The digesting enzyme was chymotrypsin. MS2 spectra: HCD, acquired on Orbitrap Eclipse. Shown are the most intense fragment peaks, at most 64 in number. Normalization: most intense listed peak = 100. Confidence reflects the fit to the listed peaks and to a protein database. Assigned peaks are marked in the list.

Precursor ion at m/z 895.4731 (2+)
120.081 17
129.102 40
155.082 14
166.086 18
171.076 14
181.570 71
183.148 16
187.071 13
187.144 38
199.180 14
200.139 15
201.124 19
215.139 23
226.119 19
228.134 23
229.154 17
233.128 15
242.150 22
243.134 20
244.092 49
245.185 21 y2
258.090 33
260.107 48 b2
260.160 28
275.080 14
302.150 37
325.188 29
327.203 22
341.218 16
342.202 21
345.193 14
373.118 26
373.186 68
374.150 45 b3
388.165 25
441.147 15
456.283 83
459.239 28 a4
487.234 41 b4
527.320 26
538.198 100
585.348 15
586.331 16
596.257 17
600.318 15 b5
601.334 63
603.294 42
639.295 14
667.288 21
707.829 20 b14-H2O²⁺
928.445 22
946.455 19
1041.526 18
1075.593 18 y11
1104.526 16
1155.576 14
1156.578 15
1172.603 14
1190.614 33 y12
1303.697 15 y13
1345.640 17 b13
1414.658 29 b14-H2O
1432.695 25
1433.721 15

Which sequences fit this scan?
VC(cam)NLIDSGTKEGASILL
Probability correct: 0.99

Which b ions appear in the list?
b2, b3, b4, b5 and b13.